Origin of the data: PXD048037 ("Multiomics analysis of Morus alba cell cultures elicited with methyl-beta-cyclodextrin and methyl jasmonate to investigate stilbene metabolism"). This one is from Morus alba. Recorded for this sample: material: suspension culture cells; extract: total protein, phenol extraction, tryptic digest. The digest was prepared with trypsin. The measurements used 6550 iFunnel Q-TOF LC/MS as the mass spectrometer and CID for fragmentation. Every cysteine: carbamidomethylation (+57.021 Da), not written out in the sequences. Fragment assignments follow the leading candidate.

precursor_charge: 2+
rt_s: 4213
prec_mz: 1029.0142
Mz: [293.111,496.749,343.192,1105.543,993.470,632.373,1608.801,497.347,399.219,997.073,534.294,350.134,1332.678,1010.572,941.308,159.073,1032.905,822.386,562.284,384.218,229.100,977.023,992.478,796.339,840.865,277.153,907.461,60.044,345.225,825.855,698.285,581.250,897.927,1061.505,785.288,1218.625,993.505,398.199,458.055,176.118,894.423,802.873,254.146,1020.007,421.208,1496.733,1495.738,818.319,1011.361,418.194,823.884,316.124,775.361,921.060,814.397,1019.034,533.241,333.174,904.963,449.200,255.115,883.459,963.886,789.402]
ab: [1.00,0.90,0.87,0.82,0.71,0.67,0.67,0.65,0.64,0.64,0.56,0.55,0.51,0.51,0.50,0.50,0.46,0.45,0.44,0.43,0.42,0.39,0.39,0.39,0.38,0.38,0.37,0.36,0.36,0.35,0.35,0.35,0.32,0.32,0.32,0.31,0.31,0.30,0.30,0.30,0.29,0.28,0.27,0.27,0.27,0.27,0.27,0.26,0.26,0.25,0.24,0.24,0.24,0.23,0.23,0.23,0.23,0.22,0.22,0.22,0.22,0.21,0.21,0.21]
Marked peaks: 345.23 [y3 +GLR], 632.37 [y6 +SSI], 1105.54 [y10], 1218.63 [y11 +I], 1332.68 [y12 +N], 1495.74 [y13 +Y], 1608.80 [y14 +L], 293.11 [b2 +YE], 350.13 [b3 +G], 449.20 [b4 +V], 562.28 [b5 +L], 421.21 [a4], 1020.01 [p-H2O 2+], 399.22 [internal EGVL], 60.04 [S immonium], 1496.73 [y13 M+1]
Candidate: YEGVLYNINTEESSIGLR, probability 99%
Share of listed intensity explained: 30%; Cleavages seen: 9 of 17; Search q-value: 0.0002; Protein match: Protein decapping 5 (L484_022940, W9QTF9); Protein positions: 31-48